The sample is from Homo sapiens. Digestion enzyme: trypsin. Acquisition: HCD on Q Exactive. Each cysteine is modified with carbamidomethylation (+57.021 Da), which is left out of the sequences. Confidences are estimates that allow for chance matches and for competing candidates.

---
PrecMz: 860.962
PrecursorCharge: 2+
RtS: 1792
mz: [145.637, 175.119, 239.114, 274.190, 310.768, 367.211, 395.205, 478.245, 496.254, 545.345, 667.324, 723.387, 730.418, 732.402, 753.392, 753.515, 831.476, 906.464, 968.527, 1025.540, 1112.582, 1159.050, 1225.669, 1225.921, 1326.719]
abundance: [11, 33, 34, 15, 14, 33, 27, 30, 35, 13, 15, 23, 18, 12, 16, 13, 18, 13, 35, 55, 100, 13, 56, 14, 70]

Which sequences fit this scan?
ASVHTLSGHTNAVATVR - high, 99%

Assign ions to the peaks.
y1 = 175.119, internal-HT = 239.114, y2 = 274.190, a4 = 367.211, b4 = 395.205, b5-H2O = 478.245, b5 = 496.254, y5 = 545.345, y14-H2O^2 = 723.387, y7 = 730.418, y14^2 = 732.402, b8 = 753.392, y8 = 831.476, y9 = 968.527, y10 = 1025.540, y11 = 1112.582, y12 = 1225.669, y13 = 1326.719

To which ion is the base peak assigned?
m/z 1112.582 represents y11, namely the last 11 residues (SGHTNAVATVR), charge 1+.

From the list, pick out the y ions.
y1, y2, y5, y7, y8, y9, y10, y11, y12, y13 and y14.

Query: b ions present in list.
b4, b5 and b8.

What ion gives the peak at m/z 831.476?
The peak at m/z 831.476 comes from y8, that is, the last 8 residues (TNAVATVR), charge 1+.